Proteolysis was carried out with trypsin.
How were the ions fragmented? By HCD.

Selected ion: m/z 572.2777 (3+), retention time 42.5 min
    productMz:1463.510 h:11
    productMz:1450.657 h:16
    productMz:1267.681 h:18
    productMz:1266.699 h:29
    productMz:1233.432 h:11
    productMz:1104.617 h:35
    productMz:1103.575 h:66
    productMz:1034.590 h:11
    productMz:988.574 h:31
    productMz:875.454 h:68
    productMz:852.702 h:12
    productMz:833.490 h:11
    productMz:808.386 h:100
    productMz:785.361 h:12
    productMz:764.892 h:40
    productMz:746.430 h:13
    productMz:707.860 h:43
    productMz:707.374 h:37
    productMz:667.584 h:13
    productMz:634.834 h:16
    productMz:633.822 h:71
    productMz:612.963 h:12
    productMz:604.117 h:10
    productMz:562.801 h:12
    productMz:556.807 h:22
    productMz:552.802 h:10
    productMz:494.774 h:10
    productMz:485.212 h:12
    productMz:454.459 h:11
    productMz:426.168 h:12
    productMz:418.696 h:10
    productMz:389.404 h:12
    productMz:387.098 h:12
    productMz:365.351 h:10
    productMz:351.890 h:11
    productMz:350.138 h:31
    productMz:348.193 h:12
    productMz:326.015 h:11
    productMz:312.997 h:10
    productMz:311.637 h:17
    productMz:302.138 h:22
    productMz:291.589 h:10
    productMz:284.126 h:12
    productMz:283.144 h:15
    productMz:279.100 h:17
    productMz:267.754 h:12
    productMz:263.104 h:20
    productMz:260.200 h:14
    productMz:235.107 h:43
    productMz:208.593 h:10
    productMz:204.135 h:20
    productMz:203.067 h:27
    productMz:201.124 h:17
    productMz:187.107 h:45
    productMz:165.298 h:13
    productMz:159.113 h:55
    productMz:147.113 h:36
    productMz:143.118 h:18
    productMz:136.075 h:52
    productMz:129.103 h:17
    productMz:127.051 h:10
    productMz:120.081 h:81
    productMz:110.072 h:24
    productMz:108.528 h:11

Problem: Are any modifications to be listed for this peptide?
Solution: None.

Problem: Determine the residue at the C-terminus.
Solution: Lysine, i.e. K.

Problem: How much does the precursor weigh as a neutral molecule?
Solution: 1713.811 Da, which is the difference m/z − 1.00728 multiplied by 3.

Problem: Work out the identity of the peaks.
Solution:
m/z 147.11: y1
m/z 204.14: y2
m/z 348.19: y4
m/z 746.43: y7
m/z 875.45: y8
m/z 494.77: y9++
m/z 1103.58: y10
m/z 633.82: y11++
m/z 808.39: y14++
m/z 187.11: b2
m/z 302.14: b3
m/z 129.10: y1-H2O
m/z 284.13: b3-H2O
m/z 159.11: a2
m/z 203.07: int. SD
m/z 235.11: int. DF-CO
m/z 263.10: int. DF
m/z 279.10: int. YD
m/z 350.14: int. SDF
m/z 426.17: int. DFY
m/z 120.08: immonium F
m/z 136.08: immonium Y

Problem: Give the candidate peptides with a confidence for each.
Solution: VSDFYDIEERLGSGK
Estimated probability: 0.99
Lower-ranked matches: none in contention

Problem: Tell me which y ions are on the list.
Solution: y1, y2, y4, y7, y8, y9, y10, y11 and y14.

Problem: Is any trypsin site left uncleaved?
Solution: 1 skipped, after R10.

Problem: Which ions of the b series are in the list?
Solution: b2 and b3.

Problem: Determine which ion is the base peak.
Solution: Ion: y14++. m/z: 808.386. Corresponds to the last 14 residues (SDFYDIEERLGSGK), charge 2+.